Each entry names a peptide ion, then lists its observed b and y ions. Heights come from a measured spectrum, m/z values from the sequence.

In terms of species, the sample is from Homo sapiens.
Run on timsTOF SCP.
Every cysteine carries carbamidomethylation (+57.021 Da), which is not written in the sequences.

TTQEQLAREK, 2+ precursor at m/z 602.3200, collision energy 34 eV
331.161 ... 627 b3
432.257 ... 688 y3
460.204 ... 646 b4
503.294 ... 439 y4
588.262 ... 177 b5
616.378 ... 615 y5
701.346 ... 646 b6
744.436 ... 914 y6
772.384 ... 299 b7
873.479 ... 999 y7
928.485 ... 329 b8
1001.537 ... 426 y8
1057.527 ... 420 b9
1102.585 ... 268 y9

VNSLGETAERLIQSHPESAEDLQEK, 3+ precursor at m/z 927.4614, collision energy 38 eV
517.298 ... 375 y4
573.270 ... 999 y10^2+
585.809 ... 971 b11^2+
706.381 ... 749 b13^2+
818.426 ... 409 b15^2+
901.426 ... 520 b9
1005.000 ... 548 y17^2+
1048.479 ... 208 y9
1132.543 ... 416 b21^2+
1145.532 ... 243 y10
1283.695 ... 444 b12
1317.636 ... 638 b24^2+

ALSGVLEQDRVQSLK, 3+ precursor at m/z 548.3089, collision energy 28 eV
272.160 ... 74 b3
347.229 ... 112 y3
423.246 ... 117 y7^2+
475.287 ... 45 y4
487.275 ... 143 y8^2+
551.796 ... 82 y9^2+
574.356 ... 56 y5
608.338 ... 219 y10^2+
657.872 ... 112 y11^2+
686.383 ... 215 y12^2+
729.899 ... 999 y13^2+
730.457 ... 52 y6
786.441 ... 61 y14^2+
845.484 ... 31 y7
973.543 ... 59 y8
1102.585 ... 17 y9
1215.669 ... 115 y10

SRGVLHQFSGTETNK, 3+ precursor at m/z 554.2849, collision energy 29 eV
261.156 ... 313 y2
325.690 ... 397 b6^2+
362.203 ... 508 y3
368.677 ... 405 y7^2+
389.720 ... 694 b7^2+
400.230 ... 197 b4
463.254 ... 629 b8^2+
491.246 ... 454 y4
506.241 ... 332 y9^2+
506.770 ... 645 b9^2+
513.314 ... 583 b5
535.281 ... 286 b10^2+
574.770 ... 451 y10^2+
585.804 ... 292 b11^2+
592.294 ... 230 y5
631.312 ... 257 y11^2+
649.315 ... 224 y6
650.326 ... 481 b12^2+
650.373 ... 999 b6
700.849 ... 356 b13^2+
736.347 ... 338 y7
757.871 ... 446 b14^2+
778.432 ... 173 b7
883.416 ... 402 y8
925.500 ... 251 b8
1011.474 ... 57 y9
1012.532 ... 203 b9

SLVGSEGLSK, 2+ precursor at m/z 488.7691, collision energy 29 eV
300.192 ... 253 b3
347.229 ... 280 y3
404.250 ... 329 y4
444.245 ... 280 b5
533.293 ... 333 y5
620.325 ... 310 y6
630.309 ... 341 b7
677.346 ... 999 y7
743.393 ... 207 b8
776.415 ... 364 y8
830.425 ... 100 b9

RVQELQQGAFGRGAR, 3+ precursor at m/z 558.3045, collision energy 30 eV
256.177 ... 999 b2
332.188 ... 999 y6^2+
384.235 ... 563 b3
441.743 ... 456 b7^2+
460.246 ... 657 y9^2+
470.254 ... 945 b8^2+
513.278 ... 771 b4
516.300 ... 268 y5
524.276 ... 530 y10^2+
580.818 ... 355 y11^2+
626.362 ... 537 b5
709.368 ... 476 y13^2+
749.897 ... 798 b14^2+
754.421 ... 288 b6
758.903 ... 677 y14^2+
791.427 ... 389 y8
1047.544 ... 442 y10

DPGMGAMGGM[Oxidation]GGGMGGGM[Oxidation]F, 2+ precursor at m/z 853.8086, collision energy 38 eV
270.108 ... 481 b3
313.122 ... 730 y2
370.143 ... 999 y3
401.149 ... 425 b4
427.165 ... 405 y4
458.170 ... 530 b5
484.186 ... 810 y5
529.208 ... 481 b6
615.227 ... 152 y6
660.248 ... 510 b7
672.248 ... 521 y7
717.269 ... 329 b8
729.269 ... 365 y8
774.291 ... 361 b9
786.291 ... 490 y9
921.326 ... 193 b10
933.326 ... 481 y10
978.348 ... 281 b11
990.348 ... 365 y11
1035.369 ... 305 b12
1047.369 ... 84 y12
1092.391 ... 269 b13
1223.431 ... 229 b14
1249.447 ... 76 y14
1280.453 ... 148 b15
1306.468 ... 349 y15
1337.474 ... 40 b16
1394.496 ... 297 b17

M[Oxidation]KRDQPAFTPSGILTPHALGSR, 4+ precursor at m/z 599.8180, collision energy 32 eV
369.206 ... 999 y7^2+
432.257 ... 331 y4
546.269 ... 564 b9^2+
604.841 ... 607 y12^2+
675.324 ... 595 b5
737.405 ... 502 y7
838.453 ... 435 y8
1121.643 ... 362 y11

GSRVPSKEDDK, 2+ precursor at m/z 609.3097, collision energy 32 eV
262.140 ... 941 y2
377.167 ... 999 y3
712.410 ... 455 b7
818.389 ... 493 y7
841.453 ... 762 b8
956.480 ... 640 b9
1071.506 ... 327 b10

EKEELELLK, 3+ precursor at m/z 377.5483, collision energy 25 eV
260.197 ... 888 y2
373.281 ... 317 y3
387.187 ... 999 b3
502.324 ... 666 y4
516.230 ... 619 b4
615.408 ... 166 y5
629.314 ... 682 b5
744.450 ... 690 y6
873.493 ... 71 y7